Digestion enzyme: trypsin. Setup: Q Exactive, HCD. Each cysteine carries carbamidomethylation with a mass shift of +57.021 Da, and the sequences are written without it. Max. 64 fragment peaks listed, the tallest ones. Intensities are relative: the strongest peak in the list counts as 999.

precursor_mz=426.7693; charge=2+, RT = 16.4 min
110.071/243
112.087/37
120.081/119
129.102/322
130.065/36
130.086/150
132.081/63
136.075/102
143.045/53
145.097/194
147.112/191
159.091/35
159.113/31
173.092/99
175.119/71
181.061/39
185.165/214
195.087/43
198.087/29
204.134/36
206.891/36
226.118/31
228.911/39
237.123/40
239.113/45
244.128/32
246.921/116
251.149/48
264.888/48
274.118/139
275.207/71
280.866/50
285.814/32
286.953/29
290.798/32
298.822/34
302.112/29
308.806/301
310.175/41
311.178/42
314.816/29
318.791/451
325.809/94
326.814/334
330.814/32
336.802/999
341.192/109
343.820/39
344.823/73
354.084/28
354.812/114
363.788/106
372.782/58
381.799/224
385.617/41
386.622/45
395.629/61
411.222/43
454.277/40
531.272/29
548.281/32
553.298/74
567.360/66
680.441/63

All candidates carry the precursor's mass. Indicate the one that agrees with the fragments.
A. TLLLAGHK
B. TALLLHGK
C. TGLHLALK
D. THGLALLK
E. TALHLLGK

(B)

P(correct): 0.99
Ion assignments:
147.112,y1
204.134,y2
341.192,y3
454.277,y4
567.360,y5
680.441,y6
173.092,b2
129.102,y1-H2O
130.086,y1-NH3
145.097,a2
110.071,immonium H